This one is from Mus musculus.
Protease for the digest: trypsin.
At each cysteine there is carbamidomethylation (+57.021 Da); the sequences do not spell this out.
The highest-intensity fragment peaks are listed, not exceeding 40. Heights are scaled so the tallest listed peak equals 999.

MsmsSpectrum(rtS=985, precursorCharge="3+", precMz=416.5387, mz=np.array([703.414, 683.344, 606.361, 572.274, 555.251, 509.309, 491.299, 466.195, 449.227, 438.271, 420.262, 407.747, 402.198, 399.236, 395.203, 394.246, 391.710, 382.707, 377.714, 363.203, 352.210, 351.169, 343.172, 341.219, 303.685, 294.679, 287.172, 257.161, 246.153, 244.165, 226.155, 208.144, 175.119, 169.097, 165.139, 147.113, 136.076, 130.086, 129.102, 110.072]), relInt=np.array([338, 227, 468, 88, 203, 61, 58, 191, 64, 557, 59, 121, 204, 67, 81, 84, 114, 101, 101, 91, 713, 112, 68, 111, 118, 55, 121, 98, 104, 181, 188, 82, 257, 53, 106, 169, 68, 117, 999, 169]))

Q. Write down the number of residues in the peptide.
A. 11 residues in total.

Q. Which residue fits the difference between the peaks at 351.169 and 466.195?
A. For a gap of 115.026, the match is asparagine (N) with deamidation, with residue mass 115.027.

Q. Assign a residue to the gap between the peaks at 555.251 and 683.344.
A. The observed gap, 128.093, agrees with the residue mass of lysine (K), 128.095.

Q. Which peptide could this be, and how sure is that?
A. ADRPDKVN[Deamidated]GM[Oxidation]K
Assignment confidence: high

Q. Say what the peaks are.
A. 129.102 -> y1-H2O; 130.086 -> y1-NH3; 147.113 -> y1; 287.172 -> y3-CH4SO; 343.172 -> b3; 351.169 -> y3; 382.707 -> b7-H2O 2+; 391.710 -> b7 2+; 395.203 -> precursor-CH4SO 3+; 402.198 -> y4-CH4SO; 449.227 -> b8 2+; 466.195 -> y4; 555.251 -> b5; 683.344 -> b6

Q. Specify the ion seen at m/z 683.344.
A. The ion at m/z 683.344 is b6, corresponding to the first 6 residues (ADRPDK), charge 1+.

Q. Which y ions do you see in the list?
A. y1, y3 and y4.